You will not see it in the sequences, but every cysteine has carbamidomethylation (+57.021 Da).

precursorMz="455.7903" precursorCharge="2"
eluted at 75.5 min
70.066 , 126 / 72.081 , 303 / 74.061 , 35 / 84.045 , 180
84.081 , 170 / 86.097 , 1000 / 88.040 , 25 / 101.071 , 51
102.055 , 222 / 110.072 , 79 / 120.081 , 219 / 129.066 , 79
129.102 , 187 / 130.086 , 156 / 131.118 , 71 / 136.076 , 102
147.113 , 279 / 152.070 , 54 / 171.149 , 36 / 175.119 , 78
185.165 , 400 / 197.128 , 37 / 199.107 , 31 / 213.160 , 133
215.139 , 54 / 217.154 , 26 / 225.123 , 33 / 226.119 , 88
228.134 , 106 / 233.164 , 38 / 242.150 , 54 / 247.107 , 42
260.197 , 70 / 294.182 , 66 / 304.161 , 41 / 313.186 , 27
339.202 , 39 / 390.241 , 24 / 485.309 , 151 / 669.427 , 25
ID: IQAIPQIK
Confidence in the match: strong, 95%
Modifications: none | Calculated mass: 909.5648 Da | Error: +1.4 ppm | From protein: Probable glutathione S-transferase 5 (gst-5, Q09596) | Position in protein: 189-196 | Protein's organism: Caenorhabditis elegans | Precursor neutral mass: 909.566 Da
Fragment annotation: 70.066 imm. P | 84.045 imm. Q-NH3 | 84.081 imm. K-NH3 | 86.097 imm. L/I | 101.071 imm. Q | 129.102 y1-H2O | 130.086 y1-NH3 | 147.113 y1 | 225.123 b2-NH3 | 242.150 b2 | 260.197 y2 | 313.186 b3 | 339.202 internal-IPQ | 485.309 y4 | 669.427 y6

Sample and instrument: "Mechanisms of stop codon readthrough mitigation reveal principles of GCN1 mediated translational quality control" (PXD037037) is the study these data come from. Species listed for the study: Caenorhabditis elegans and Homo sapiens. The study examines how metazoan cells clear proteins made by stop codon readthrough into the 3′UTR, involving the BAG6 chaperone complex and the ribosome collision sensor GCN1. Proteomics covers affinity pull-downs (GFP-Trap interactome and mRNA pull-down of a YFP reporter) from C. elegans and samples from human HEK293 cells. Peptides were produced with trypsin as the protease. These are HCD spectra acquired on Q Exactive HF.